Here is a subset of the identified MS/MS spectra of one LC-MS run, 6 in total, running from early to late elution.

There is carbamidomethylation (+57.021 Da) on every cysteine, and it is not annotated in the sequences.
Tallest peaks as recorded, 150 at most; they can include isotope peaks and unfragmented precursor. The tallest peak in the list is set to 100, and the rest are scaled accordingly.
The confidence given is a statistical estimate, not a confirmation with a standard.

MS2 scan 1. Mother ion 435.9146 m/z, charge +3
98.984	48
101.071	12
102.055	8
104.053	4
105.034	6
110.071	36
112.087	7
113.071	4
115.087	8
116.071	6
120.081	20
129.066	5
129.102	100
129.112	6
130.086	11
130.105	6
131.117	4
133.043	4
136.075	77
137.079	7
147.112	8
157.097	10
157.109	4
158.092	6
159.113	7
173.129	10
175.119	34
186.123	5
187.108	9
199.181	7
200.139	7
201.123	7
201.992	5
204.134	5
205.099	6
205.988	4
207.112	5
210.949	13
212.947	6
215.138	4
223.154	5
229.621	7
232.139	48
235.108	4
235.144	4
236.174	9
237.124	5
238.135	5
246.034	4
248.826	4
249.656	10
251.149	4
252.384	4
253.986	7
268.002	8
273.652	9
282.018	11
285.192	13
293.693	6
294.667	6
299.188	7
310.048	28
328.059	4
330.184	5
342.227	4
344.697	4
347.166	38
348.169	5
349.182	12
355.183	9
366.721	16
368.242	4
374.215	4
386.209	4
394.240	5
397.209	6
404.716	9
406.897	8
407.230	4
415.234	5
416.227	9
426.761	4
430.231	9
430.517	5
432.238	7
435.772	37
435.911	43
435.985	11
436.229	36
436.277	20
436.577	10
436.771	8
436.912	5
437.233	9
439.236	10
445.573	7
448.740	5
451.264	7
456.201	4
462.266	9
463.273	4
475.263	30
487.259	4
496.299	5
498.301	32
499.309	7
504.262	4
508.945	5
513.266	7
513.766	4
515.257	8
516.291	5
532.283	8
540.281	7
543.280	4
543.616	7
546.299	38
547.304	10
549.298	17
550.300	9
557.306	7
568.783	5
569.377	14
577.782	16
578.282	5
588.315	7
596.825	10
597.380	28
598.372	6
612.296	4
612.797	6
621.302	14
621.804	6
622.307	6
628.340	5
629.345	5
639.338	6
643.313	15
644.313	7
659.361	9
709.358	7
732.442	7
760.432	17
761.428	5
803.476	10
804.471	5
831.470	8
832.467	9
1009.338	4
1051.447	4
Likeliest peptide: LLRDVYAKDGR [99%]
Modifications: none
Elemental formula: C57H96N18O17
Monoisotopic mass: 1304.7201 Da
Intensity explained: 35%
Cleavages seen: 9 of 10
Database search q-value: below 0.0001
Protein: DNA-directed RNA polymerase, mitochondrial (POLRMT, O00411)
Order taken from the database: R3-D4
Peak labels: 112.087 is Imm-R-NH3, 129.112 is Imm-R, 136.075 is Imm-Y, 137.079 is Imm-Y 13C, 157.109 is y1-H2O, 158.092 is y1-NH3, 175.119 is y1, 199.181 is a2, 229.621 is y4-NH3++, 232.139 is y2, 238.135 is y4++, 249.656 is b4++, 273.652 is y5++, 299.188 is b5++, 347.166 is y3, 348.169 is y3 13C, 355.183 is y6++, 404.716 is y7++, 430.231 is p-NH3+++, 435.911 is p+++, 462.266 is VYAK internal, 463.273 is VYAK internal 13C, 475.263 is y4, 498.301 is b4, 499.309 is b4 13C, 540.281 is y9++, 546.299 is y5, 547.304 is y5 13C, 557.306 is b10-H2O++, 588.315 is y10-NH3++, 596.825 is y10++, 709.358 is y6, 732.442 is a6, 760.432 is b6, 761.428 is b6 13C, 803.476 is a7, 831.470 is b7

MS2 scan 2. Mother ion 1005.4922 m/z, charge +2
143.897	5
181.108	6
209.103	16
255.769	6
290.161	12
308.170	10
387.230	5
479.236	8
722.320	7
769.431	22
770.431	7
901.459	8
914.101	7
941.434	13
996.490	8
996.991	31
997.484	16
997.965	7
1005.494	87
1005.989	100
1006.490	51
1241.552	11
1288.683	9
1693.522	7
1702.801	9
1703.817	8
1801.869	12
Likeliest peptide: HAVGNNEFGTVDHERLSK [90%]
Modifications: none
Elemental formula: C85H132N28O29
Monoisotopic mass: 2008.9715 Da
Intensity explained: 86%
Cleavages seen: 5 of 17
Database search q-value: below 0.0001
Protein: [Pyruvate dehydrogenase [acetyl-transferring]]-phosphatase 1, mitochondrial (PDP1, Q9P0J1)
Order taken from the database: H1-A2, G4-N5, N6-E7, F8-D12, H13-K18
Peak labels: 181.108 is a2, 209.103 is b2, 290.161 is b3-H2O, 308.170 is b3, 479.236 is b5, 722.320 is b7, 769.431 is y6, 770.431 is y6 13C, 996.490 is p-H2O++, 996.991 is p-NH3++, 997.484 is p-NH3++ 13C, 1005.494 is p++, 1005.989 is p++ 13C, 1006.490 is p++ 13C2, 1241.552 is b12, 1702.801 is y15, 1703.817 is y15 13C, 1801.869 is y16

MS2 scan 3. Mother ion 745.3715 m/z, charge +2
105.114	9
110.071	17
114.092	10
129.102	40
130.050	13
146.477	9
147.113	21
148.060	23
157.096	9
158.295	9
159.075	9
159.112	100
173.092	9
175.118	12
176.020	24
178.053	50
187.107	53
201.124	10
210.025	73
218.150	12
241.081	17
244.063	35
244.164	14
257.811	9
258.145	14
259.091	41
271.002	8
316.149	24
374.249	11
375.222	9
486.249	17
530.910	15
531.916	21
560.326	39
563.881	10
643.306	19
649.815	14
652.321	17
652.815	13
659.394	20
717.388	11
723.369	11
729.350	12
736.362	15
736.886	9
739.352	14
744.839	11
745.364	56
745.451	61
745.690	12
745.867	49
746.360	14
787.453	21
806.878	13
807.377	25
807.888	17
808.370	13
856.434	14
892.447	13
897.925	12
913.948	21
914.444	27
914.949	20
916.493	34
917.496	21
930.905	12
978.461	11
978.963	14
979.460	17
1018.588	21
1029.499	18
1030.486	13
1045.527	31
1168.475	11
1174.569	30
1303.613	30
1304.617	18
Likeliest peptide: SVEEEEQVWRAK [99%]
Modifications: none
Elemental formula: C64H100N18O23
Monoisotopic mass: 1488.7209 Da
Intensity explained: 41%
Cleavages seen: 10 of 11
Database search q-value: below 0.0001
Protein: Ribosome-binding protein 1 (RRBP1, Q9P2E9)
Order taken from the database: S1-V2
Peak labels: 129.102 is y1-H2O, 147.113 is y1, 159.112 is a2, 187.107 is b2, 201.124 is y2-NH3, 218.150 is y2, 316.149 is b3, 374.249 is y3, 560.326 is y4, 643.306 is y10-H2O++, 652.321 is y10++, 659.394 is y5, 736.362 is p-H2O++, 745.364 is p++, 745.867 is p++ 13C, 787.453 is y6, 916.493 is y7, 917.496 is y7 13C, 1045.527 is y8, 1174.569 is y9, 1303.613 is y10, 1304.617 is y10 13C

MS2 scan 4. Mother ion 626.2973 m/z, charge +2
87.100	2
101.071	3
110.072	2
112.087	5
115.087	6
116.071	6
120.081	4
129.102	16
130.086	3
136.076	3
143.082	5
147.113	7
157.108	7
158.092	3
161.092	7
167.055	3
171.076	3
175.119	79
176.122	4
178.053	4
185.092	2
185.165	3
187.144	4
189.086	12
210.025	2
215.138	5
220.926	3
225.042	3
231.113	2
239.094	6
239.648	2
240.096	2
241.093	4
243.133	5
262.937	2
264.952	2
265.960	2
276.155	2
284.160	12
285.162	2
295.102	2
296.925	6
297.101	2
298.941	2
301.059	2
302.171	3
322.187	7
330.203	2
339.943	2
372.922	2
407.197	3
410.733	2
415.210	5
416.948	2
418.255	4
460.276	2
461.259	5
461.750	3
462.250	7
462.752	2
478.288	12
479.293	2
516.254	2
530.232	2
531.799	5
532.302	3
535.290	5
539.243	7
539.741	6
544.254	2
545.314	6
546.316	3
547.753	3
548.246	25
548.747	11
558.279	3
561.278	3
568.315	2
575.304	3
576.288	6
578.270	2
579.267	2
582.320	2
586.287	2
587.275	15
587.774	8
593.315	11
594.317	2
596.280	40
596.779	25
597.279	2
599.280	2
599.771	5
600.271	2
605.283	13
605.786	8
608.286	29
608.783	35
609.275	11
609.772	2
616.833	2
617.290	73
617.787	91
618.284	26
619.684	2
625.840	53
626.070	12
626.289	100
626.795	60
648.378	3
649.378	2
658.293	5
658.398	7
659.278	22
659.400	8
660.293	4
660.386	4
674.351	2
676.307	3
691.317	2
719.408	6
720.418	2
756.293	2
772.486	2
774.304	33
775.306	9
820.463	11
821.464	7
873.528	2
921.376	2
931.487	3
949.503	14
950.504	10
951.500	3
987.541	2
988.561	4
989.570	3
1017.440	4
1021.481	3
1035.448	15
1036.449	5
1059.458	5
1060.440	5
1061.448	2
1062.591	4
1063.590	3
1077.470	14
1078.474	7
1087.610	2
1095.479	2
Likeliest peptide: (-17.03)-QFREDDFRR [99%]
Modifications: cyclisation to pyroglutamate on the N-terminus
Elemental formula: C54H78N18O17
Monoisotopic mass: 1250.5792 Da
Intensity explained: 38%
Cleavages seen: 6 of 8
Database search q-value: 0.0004
Order taken from the database: Q1-R3
Peak labels: 101.071 is Imm-Q, 112.087 is Imm-R-NH3, 120.081 is Imm-F, 157.108 is y1-H2O, 158.092 is y1-NH3, 175.119 is y1, 176.122 is y1 13C, 231.113 is a2, 415.210 is b3, 460.276 is y3-H2O, 461.259 is y3-NH3, 478.288 is y3, 479.293 is y3 13C, 516.254 is a4, 530.232 is b8-H2O++, 539.243 is b8++, 539.741 is b8++ 13C, 544.254 is b4, 548.246 is FRED internal, 575.304 is y4-H2O, 576.288 is y4-NH3, 593.315 is y4, 594.317 is y4 13C, 617.290 is p-H2O++, 617.787 is p-NH3++, 618.284 is p-NH3++ 13C, 659.278 is b5, 691.317 is y5-NH3, 756.293 is b6-H2O, 774.304 is b6, 775.306 is b6 13C, 921.376 is b7, 1059.458 is b8-H2O, 1060.440 is b8-NH3, 1061.448 is b8-NH3 13C, 1077.470 is b8, 1078.474 is b8 13C
Apparently also in the isolation window: STIETALKMEK, 2+, precursor 625.84. Ions: 147.113 is y1, 189.086 is b2, 276.155 is y2, 302.171 is b3, 407.197 is y3, 535.290 is y4, 648.378 is y5, 719.408 is y6, 820.463 is y7, 949.503 is y8, 1062.591 is y9

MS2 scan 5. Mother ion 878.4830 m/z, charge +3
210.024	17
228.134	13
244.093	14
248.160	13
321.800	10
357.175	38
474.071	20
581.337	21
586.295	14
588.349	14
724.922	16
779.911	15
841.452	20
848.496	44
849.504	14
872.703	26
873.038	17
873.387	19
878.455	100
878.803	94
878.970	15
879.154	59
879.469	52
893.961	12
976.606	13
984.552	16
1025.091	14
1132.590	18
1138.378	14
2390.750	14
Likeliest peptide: LNEIDKESQKPFEVKGPLPVHTK [90%]
Modifications: none
Elemental formula: C119H193N31O36
Monoisotopic mass: 2632.4225 Da
Intensity explained: 26%
Cleavages seen: 8 of 22
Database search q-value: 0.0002
Protein: Isoform 2 of NADH dehydrogenase [ubiquinone] flavoprotein 3, mitochondrial (NDUFV3, P56181-2)
Order taken from the database: L1-N2, I4-D5, K6-K10, P11-V14, G16-L18, P19-H21, T22-K23
Peak labels: 228.134 is b2, 244.093 is NE internal, 248.160 is y2, 357.175 is b3, 581.337 is y5, 724.922 is y13++, 848.496 is y8, 849.504 is y8 13C, 976.606 is y9, 1025.091 is y18++

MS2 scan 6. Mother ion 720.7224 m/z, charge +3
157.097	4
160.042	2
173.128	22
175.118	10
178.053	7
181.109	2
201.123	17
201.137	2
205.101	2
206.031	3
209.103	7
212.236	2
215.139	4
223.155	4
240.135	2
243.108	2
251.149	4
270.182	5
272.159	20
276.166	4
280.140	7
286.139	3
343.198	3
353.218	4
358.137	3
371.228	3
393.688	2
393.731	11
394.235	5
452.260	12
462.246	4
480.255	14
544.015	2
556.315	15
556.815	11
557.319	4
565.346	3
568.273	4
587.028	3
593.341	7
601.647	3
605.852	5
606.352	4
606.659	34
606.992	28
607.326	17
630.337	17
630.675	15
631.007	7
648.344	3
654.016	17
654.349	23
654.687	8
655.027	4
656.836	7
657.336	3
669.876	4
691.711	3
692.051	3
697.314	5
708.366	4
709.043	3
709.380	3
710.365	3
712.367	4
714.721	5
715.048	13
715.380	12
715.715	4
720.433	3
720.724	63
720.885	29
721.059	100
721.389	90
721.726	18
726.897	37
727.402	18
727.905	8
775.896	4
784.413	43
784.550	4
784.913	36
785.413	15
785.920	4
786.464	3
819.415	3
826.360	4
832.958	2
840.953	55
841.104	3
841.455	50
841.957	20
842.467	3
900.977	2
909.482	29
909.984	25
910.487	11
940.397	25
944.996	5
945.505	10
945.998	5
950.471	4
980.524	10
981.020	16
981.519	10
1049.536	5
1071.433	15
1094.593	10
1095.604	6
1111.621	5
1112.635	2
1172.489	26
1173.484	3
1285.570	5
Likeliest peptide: LRHSVPSSSQLDFLLAFSR [90%]
Modifications: none
Elemental formula: C97H154N28O28
Monoisotopic mass: 2159.1487 Da
Intensity explained: 42%
Cleavages seen: 3 of 18
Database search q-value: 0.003
Protein: Glutamate receptor ionotropic, NMDA 2C (Grin2c, Q01098)
Order taken from the database: L1-L14, A16-S18
Peak labels: 175.118 is y1, 462.246 is y4-H2O, 480.255 is y4, 714.721 is p-H2O+++, 715.048 is p-NH3+++, 715.380 is p-NH3+++ 13C, 715.715 is p-NH3+++ 13C2, 720.724 is p+++, 721.059 is p+++ 13C, 721.389 is p+++ 13C2, 721.726 is p+++ 13C3, 775.896 is b14-NH3++, 784.413 is b14++, 784.913 is b14++ 13C, 785.413 is b14++ 13C2, 785.920 is b14++ 13C3, 840.953 is b15++, 841.455 is b15++ 13C, 841.957 is b15++ 13C2
Apparently also in the isolation window: GVITMNEEYETR, 2+, precursor 721.33. Ions: 157.097 is b2, 270.182 is b3, 276.166 is y2, 371.228 is b4, 568.273 is y4, 697.314 is y5, 826.360 is y6, 940.397 is y7, 1071.433 is y8, 1172.489 is y9, 1285.570 is y10

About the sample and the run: Species listed for the study: Homo sapiens and Mus musculus. Proteins were subjected to digestion with trypsin. Analysis was carried out on Q Exactive.